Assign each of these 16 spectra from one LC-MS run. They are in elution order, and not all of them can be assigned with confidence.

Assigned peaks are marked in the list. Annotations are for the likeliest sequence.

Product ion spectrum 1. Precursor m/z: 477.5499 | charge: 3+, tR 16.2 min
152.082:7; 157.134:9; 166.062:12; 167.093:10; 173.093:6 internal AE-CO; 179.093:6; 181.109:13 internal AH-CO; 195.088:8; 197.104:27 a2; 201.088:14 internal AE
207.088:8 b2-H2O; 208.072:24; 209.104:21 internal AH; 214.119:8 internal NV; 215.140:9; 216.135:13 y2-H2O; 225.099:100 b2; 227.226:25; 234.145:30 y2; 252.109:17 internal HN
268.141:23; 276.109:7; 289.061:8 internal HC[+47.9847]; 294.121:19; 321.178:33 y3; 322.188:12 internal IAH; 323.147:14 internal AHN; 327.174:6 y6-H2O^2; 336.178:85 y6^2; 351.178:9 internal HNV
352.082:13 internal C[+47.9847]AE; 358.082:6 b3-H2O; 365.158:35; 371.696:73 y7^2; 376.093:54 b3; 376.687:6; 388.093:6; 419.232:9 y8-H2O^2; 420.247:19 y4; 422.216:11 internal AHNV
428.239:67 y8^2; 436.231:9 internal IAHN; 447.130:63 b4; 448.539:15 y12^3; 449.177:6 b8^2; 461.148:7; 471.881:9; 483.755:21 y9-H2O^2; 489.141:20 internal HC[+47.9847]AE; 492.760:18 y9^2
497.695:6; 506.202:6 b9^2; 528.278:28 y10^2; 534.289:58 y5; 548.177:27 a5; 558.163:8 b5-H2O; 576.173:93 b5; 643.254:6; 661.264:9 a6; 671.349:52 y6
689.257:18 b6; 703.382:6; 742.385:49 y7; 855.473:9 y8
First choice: SHC[+47.9847]AEIAHNVSSK - 40%; something else - 60%

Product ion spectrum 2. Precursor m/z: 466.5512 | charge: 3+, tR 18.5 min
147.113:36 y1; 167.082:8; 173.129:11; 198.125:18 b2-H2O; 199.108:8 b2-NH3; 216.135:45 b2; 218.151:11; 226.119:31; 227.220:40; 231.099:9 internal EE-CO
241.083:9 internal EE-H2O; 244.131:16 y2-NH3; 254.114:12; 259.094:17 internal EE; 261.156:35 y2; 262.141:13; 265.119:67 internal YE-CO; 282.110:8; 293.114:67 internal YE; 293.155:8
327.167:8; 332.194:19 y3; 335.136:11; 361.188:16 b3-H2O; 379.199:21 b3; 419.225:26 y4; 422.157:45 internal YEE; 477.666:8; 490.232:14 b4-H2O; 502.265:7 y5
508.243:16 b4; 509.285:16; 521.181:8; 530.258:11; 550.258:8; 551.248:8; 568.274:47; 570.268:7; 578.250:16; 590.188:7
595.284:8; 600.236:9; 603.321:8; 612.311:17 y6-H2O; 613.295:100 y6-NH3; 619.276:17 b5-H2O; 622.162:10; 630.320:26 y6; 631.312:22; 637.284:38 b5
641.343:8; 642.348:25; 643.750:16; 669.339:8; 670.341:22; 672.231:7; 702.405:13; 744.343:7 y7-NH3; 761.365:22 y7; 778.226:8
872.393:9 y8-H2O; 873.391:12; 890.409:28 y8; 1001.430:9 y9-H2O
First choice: SKYEEMQT(-h2o)SANK - 90%

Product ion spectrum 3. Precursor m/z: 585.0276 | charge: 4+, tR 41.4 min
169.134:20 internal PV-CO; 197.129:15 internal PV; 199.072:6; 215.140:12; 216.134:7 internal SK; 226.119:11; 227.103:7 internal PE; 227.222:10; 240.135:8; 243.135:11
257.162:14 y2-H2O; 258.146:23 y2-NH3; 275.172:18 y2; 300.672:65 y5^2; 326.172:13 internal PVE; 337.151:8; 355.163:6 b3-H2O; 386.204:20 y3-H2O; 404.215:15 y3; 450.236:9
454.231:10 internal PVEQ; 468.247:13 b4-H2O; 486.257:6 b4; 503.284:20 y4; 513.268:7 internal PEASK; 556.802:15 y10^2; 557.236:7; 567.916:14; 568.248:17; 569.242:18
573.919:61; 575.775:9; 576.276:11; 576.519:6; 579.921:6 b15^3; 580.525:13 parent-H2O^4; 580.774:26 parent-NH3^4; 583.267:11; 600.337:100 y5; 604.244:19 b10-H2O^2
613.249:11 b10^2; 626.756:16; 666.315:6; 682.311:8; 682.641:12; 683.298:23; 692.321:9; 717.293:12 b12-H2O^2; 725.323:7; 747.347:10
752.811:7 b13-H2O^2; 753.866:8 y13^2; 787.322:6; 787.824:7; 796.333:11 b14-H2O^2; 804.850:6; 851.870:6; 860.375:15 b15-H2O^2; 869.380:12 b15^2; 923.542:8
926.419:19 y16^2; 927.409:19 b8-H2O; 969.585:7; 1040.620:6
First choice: EDKLDTENIEPEASKPVEQK + a potassium ion in place of a proton (+37.956 Da) (site open) - 40%; something else - 60%

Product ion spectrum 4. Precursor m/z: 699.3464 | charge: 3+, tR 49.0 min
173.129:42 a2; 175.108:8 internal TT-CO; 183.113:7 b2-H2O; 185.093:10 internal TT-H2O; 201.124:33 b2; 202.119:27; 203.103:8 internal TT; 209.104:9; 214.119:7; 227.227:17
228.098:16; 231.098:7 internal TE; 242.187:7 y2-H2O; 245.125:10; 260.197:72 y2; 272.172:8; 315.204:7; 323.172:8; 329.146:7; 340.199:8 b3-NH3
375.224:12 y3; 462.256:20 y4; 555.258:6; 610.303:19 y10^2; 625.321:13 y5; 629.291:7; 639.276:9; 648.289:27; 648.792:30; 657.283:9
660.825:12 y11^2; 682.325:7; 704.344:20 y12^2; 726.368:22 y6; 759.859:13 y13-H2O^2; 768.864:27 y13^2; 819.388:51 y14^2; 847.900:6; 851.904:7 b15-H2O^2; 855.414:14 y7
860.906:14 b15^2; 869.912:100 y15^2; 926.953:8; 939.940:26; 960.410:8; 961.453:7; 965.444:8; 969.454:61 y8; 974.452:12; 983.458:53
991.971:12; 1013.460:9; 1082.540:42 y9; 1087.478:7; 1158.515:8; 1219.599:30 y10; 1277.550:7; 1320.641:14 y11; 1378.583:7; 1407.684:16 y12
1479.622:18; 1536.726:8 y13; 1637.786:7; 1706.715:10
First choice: ISRTTESTHINETYSDLK as its M+1 isotope - 90%

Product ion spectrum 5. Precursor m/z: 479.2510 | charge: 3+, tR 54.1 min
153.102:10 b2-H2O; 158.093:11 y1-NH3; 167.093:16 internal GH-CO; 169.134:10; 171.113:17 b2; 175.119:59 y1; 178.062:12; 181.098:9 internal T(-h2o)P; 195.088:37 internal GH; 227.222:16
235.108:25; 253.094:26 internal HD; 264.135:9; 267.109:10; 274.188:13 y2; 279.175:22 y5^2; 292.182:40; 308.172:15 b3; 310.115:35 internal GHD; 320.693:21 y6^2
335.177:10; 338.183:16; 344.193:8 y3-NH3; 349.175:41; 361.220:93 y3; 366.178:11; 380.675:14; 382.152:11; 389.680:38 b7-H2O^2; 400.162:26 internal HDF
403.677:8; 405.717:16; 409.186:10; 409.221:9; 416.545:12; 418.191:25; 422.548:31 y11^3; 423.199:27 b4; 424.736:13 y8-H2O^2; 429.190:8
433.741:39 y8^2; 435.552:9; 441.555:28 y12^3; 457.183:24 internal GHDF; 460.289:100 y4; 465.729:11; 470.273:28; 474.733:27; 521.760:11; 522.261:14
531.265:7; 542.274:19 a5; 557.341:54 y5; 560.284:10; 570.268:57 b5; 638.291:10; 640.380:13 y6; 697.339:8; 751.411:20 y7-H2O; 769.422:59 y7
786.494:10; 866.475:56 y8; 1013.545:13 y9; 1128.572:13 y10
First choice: LGHDFPET(-h2o)PVSVR - 90%

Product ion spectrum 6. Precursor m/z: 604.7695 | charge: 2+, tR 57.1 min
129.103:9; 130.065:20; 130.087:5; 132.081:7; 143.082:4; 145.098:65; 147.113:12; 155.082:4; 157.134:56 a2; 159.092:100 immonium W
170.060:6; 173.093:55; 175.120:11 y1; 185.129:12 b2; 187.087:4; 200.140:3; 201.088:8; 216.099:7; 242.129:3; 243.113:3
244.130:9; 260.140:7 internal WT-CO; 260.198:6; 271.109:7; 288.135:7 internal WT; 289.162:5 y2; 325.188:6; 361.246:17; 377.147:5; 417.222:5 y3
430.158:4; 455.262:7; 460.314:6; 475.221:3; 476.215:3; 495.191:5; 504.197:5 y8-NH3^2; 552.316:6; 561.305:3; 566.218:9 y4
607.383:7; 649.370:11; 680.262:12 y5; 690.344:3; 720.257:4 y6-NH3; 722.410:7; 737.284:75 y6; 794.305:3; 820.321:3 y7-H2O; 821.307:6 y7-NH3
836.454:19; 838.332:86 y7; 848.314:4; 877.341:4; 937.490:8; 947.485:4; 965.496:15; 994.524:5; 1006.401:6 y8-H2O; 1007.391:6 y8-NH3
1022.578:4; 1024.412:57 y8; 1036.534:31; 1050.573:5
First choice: AIWTGNC[+45.9877]QNR - 90%

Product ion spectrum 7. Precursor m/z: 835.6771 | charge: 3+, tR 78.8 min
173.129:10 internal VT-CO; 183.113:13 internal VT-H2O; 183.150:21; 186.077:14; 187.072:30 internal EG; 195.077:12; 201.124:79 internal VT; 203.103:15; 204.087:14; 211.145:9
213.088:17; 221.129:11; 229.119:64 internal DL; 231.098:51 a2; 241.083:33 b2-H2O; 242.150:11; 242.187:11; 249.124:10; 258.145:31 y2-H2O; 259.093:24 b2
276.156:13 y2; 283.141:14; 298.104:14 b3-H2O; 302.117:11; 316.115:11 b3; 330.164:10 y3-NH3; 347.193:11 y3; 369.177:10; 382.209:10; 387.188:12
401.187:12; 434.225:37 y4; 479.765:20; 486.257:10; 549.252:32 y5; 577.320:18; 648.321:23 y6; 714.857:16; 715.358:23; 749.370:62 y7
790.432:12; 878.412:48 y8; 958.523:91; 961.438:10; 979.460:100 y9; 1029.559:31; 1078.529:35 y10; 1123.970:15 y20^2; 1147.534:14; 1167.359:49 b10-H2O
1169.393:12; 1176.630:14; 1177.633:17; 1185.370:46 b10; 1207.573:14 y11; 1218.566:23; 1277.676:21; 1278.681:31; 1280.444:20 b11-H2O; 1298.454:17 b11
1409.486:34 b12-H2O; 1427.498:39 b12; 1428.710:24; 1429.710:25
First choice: EEGEEEEDTDLEVTETVDSAEK with a sodium ion in place of a proton (+21.982 Da); the site is not settled - 90%

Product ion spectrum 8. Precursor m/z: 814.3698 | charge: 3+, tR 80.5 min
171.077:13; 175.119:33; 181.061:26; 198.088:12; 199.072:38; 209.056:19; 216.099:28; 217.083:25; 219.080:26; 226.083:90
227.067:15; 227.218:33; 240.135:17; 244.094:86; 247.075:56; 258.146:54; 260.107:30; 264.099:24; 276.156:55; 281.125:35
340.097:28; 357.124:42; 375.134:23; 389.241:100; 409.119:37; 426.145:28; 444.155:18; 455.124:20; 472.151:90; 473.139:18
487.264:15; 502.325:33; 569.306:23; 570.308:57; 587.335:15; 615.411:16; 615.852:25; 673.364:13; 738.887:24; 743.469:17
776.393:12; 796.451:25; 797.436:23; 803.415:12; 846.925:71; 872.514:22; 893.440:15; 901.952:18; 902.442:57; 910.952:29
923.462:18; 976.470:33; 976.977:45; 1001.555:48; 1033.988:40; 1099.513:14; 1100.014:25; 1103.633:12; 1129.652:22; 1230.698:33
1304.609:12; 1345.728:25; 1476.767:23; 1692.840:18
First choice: not identified

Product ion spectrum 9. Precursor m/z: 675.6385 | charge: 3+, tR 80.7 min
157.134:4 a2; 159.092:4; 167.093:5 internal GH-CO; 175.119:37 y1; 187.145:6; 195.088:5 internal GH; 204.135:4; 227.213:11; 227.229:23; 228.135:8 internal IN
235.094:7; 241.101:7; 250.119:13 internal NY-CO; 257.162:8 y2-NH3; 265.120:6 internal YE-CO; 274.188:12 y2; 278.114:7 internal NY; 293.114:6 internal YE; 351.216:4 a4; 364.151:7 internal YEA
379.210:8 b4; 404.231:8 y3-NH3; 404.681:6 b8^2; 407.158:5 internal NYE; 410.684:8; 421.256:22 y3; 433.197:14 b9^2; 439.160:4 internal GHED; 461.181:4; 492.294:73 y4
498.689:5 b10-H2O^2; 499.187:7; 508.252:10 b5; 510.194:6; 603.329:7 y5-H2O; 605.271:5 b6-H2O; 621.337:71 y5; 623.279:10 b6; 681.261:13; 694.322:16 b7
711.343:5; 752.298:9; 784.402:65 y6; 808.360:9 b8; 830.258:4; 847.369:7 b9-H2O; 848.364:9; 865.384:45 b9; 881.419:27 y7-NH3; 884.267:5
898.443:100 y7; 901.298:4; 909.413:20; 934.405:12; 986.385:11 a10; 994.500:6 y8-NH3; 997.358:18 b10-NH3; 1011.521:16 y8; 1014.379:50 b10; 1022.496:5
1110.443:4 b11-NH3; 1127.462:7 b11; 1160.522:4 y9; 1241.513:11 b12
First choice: LAGHEDANGC[+45.9877]INYEAFVR - 90%

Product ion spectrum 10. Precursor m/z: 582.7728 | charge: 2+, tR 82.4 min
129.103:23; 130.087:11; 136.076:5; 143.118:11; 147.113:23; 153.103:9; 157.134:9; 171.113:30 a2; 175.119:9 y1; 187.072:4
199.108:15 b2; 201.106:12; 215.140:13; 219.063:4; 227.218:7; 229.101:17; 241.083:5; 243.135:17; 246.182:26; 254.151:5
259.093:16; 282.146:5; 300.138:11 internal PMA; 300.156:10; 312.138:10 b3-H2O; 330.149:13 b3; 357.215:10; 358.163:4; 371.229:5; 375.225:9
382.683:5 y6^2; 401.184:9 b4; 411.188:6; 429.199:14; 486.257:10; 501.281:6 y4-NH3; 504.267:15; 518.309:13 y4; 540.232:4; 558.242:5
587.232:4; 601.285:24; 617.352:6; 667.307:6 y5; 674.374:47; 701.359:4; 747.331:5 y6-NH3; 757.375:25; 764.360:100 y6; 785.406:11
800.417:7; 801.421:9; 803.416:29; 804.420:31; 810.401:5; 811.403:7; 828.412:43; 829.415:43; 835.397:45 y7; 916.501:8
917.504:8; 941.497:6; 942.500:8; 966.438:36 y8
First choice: TPMAPC[+45.9877]PVFR - 90%

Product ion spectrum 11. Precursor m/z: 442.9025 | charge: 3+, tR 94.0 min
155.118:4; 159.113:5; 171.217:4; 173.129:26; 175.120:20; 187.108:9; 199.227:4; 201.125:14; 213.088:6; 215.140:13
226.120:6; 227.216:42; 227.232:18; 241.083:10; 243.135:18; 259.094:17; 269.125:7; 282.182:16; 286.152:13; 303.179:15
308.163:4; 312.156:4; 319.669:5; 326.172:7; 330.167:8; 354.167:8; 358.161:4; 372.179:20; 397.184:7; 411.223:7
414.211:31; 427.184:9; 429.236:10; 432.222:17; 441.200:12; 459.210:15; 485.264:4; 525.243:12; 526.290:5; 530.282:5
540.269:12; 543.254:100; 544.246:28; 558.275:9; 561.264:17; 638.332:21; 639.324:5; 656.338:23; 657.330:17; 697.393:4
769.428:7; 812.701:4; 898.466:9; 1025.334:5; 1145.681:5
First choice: none found

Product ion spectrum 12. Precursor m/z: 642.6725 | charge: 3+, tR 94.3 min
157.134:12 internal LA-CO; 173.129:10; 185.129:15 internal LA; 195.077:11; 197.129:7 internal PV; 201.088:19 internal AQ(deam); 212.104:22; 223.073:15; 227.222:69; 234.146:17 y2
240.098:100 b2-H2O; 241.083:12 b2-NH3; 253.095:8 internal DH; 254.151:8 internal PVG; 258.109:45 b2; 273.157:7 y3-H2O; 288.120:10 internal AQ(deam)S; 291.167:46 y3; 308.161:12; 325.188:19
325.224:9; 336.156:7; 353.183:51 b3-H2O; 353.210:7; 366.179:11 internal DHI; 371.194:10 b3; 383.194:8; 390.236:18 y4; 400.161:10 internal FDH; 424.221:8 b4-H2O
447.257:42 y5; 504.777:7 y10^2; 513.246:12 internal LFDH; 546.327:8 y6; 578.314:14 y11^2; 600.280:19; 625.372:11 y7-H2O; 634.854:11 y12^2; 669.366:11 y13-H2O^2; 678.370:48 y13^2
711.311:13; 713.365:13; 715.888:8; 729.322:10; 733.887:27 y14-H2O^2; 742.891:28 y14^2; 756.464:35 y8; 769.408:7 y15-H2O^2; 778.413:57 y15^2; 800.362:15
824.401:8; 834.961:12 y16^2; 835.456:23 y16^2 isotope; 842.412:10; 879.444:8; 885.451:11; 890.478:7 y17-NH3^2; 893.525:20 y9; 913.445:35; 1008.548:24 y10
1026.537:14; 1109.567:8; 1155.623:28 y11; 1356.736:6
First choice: EQLAQ(deam)SLFDHIPVGVGSK - 99%

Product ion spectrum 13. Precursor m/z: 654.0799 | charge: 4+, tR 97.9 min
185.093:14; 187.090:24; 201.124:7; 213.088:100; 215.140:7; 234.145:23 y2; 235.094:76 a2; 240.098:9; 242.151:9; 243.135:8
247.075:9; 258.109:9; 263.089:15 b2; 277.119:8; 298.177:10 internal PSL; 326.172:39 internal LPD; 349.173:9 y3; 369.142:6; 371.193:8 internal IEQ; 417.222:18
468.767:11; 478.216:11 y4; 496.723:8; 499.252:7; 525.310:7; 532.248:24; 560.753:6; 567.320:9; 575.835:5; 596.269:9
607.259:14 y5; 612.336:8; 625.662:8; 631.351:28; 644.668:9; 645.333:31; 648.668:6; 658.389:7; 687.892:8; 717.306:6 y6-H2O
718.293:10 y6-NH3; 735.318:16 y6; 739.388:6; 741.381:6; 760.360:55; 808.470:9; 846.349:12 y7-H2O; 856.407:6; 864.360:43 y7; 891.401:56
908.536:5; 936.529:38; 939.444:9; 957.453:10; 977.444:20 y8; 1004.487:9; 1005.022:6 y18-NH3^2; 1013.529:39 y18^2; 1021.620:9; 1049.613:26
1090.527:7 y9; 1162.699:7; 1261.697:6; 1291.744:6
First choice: C[+45.9877]LPDIPGVTRPSLQIIEQEEDSK - 90%

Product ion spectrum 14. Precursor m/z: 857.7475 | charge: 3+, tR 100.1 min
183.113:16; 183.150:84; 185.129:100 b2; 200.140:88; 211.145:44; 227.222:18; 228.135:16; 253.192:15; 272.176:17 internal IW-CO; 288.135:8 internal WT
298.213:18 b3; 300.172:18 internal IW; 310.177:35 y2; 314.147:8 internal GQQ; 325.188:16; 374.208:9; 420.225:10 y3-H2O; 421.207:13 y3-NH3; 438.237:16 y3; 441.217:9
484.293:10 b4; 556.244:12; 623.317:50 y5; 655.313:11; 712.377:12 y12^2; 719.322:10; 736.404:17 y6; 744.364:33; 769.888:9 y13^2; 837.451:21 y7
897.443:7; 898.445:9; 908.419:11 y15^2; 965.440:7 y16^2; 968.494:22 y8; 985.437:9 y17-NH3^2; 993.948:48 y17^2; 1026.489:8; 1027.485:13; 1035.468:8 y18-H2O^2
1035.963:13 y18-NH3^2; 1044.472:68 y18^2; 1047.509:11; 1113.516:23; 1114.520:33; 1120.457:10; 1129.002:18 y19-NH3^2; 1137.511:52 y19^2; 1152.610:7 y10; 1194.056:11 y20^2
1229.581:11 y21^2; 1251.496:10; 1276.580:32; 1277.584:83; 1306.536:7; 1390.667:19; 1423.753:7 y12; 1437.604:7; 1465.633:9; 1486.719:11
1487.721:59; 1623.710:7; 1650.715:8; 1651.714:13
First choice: IAIWTGNC[+45.9877]QN[+0.9840]RDAIMTIGQQYK - 85%; something else - 15%

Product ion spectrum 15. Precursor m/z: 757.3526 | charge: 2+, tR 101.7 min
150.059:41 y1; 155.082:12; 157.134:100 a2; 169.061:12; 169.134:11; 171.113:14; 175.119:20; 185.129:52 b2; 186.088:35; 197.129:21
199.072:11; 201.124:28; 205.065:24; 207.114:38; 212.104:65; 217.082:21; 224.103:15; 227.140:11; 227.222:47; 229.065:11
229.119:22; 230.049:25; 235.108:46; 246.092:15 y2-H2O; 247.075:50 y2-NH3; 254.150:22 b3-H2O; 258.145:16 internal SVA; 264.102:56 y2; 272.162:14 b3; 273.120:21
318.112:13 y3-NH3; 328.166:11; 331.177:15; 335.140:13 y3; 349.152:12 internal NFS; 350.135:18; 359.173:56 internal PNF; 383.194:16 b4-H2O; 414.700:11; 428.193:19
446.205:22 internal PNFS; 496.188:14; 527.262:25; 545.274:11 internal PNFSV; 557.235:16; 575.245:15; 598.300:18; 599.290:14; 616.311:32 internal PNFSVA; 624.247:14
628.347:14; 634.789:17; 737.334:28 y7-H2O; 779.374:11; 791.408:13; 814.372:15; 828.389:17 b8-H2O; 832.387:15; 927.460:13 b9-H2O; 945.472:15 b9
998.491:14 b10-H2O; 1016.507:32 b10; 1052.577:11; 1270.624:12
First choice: AISEPNFSVAYANM - 99%

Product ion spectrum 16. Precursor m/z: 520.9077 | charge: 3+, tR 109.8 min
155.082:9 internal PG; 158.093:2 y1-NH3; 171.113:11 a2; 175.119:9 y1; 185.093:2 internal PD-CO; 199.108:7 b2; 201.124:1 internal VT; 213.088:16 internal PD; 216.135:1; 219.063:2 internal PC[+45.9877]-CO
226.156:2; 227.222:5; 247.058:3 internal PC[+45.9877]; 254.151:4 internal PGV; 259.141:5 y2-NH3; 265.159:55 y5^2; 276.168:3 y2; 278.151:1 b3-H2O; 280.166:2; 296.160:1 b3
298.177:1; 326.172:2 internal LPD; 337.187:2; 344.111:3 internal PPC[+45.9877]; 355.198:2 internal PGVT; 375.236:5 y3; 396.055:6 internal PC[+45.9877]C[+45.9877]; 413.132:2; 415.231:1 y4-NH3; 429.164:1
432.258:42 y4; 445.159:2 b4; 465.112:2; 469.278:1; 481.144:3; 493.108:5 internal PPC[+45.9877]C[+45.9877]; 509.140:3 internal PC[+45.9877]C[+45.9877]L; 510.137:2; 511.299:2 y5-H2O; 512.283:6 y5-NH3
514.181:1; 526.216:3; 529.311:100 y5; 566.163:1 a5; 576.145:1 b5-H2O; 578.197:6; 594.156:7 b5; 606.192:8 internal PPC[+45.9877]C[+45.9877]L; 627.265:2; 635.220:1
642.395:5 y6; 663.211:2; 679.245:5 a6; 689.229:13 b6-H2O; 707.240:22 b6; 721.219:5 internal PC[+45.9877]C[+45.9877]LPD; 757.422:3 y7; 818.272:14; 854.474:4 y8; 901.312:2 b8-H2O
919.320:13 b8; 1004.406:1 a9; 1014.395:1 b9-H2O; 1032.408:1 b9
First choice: TPPC[+45.9877]C[+45.9877]LPDIPGVTR - 90%

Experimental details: The sample originates from Danio rerio. The study asks how the germline-specific cap-binding protein eIF4E1b stores and represses maternal mRNAs in zebrafish. Interaction partners were identified by anti-GFP immunoprecipitation with mass spectrometry from oocytes and embryos expressing GFP-tagged eIF4E1b or eIF4E1c, with wild-type lysates as bead controls. TMT proteomics of embryo stages and proteomics of mutant gonads were also performed. The proteins underwent trypsin digestion. The data were collected using HCD fragmentation.